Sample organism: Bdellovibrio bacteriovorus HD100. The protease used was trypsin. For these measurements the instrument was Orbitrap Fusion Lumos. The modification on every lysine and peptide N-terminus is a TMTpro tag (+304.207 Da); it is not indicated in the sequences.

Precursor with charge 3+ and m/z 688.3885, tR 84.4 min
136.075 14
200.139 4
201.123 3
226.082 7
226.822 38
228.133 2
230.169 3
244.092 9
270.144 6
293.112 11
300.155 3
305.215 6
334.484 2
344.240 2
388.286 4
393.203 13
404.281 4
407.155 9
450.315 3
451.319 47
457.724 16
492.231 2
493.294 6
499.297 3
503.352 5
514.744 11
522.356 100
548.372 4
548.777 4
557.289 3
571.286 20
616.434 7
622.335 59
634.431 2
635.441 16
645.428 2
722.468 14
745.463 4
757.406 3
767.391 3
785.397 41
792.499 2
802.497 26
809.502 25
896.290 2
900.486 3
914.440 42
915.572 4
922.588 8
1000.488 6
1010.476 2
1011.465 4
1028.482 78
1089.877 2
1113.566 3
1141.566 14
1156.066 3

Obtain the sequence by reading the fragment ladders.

A neutral mass of 2062.144 Da follows from the precursor at m/z 688.3885 with charge 3+.

y-ion series, C-terminus onward, starting at 19.018 (water plus a proton):
y1 451.319: +432.301 = K(+304.21)
y2 522.356: +71.037 = A
y3 635.441: +113.085 = L/I
y4 722.468: +87.027 = S
y5 809.502: +87.034 = S
y6 922.588: +113.086 = L/I
Delta (MH+ - last y): 1140.56 = a gap of unknown composition

The b ladder begins at 1.007 (a proton) and is read from the N-terminus:
b2 493.294: +492.287 = a gap, perhaps G + M, or S + T, after taking off the terminal +304.21
b3 622.335: +129.041 = E
b4 785.397: +163.062 = Y
b5 914.440: +129.043 = E
b6 1028.482: +114.042 = N
b7 1141.566: +113.084 = L/I

So far the sequence reads (492.287 Da)EYENLLSSLAK, with masses in place of the unread parts. Each L may be isoleucine.

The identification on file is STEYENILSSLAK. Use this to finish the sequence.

492.287 Da is (tmtpro)-ST, whose residues add up to 492.287.
The peptide's calculated mass is 2062.144 Da.

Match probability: 0.99
Annotation:
451.319: y1
522.356: y2
635.441: y3
722.468: y4
809.502: y5
922.588: y6
493.294: b2
622.335: b3
785.397: b4
914.440: b5
1028.482: b6
1141.566: b7
767.391: b4-H2O
1010.476: b6-H2O
1011.465: b6-NH3
757.406: a4
1000.488: a6
1113.566: a7
200.139: int. NI-CO
201.123: int. LS
226.082: int. EN-H2O
228.133: int. NI
244.092: int. EN
293.112: int. EY
407.155: int. YEN
136.075: Y immonium
305.215: intact tag